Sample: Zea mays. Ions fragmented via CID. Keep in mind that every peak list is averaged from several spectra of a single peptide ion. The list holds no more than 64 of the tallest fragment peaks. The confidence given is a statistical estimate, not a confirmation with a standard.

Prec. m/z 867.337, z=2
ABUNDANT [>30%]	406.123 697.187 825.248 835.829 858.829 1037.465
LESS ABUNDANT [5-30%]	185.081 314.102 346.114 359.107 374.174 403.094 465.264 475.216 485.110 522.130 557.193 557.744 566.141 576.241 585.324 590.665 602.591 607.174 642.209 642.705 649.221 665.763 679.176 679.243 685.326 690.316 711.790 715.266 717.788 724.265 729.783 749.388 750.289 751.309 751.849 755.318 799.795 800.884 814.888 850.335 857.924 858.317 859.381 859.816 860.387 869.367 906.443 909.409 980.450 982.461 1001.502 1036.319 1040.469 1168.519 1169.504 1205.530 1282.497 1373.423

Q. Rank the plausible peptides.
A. M[Oxidation]EEC[Carbamidomethyl]MGAC[Carbamidomethyl]DC[Carbamidomethyl]IITK 0.99

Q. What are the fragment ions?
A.
ion	m/z
y6	749.388
y7	909.409
y8	980.450
y9	1037.465
y10	1168.519
b3	406.123
b4	566.141
b5	697.187
b7	825.248
b11	1373.423
y10-NH3(2+)	576.241
b5-H2O	679.176
b9-CH4SO	1036.319
precursor-H2O(2+)	858.317
precursor-NH3(2+)	858.829
y10+i	1169.504